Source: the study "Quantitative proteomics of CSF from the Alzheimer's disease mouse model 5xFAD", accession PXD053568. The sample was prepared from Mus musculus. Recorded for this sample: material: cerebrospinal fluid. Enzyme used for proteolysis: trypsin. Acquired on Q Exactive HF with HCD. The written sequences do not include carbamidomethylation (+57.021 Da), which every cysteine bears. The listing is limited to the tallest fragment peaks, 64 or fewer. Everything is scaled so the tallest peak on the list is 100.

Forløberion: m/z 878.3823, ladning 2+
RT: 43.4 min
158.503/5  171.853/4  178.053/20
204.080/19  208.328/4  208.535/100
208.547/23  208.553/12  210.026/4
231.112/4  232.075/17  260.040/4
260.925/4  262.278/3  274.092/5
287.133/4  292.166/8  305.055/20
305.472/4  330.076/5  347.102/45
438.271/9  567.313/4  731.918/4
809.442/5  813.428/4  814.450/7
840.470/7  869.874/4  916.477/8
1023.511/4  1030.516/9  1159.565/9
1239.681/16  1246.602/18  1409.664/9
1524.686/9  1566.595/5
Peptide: CADYSENTFTEYKK [firm]
PTMs: only the fixed ones | Elemental formula: C76H110N18O28S | Precursor mass error: +2.4 ppm | Backbone bonds with an ion: 8 of 13 | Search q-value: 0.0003 | Neutral mass: 1754.750 Da | Cleavage: one end was not made by the enzyme
Assignments:
mz,ion
347.102,b3
204.080,a2
1246.602,y10
232.075,b2
1030.516,y8
1159.565,y9
1409.664,y11
1524.686,y12
438.271,y3
916.477,y7
567.313,y4
869.874,precursor-NH3++